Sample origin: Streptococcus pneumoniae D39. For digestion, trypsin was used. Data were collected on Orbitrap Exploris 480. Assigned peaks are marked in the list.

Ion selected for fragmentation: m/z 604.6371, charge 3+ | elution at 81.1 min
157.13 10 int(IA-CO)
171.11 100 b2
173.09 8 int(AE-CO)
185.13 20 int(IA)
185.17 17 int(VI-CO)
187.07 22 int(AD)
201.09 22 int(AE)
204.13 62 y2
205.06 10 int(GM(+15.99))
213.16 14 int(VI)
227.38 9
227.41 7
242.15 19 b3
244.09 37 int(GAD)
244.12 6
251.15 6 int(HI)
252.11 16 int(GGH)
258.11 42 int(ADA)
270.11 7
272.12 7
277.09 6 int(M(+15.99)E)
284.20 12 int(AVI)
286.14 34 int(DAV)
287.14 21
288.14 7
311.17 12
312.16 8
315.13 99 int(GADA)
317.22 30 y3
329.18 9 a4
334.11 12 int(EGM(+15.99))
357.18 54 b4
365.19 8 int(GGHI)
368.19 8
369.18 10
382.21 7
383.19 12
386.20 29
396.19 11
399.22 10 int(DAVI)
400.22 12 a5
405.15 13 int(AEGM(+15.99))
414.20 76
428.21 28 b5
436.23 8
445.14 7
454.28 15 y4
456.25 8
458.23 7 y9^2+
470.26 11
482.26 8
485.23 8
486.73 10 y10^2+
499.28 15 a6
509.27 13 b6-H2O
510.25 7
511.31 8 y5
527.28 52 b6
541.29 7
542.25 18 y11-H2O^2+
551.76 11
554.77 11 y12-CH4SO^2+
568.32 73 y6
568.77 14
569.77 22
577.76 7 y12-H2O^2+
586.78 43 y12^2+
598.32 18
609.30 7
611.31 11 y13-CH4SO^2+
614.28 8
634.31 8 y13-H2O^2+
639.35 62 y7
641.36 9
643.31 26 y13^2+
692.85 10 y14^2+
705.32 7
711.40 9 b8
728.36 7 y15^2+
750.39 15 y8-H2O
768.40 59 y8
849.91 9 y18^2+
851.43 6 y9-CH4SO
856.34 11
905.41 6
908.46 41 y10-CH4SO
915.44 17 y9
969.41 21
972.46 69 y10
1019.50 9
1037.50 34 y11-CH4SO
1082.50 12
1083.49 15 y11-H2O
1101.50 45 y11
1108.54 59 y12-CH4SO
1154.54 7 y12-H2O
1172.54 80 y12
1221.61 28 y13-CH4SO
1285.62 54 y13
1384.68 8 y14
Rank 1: IGADAVIAEGM(+15.99)EAGGHIGK, probability 99%
Bonds covered: 17 of 18
Organism: Streptococcus pneumoniae
Neutral mass: 1810.889 Da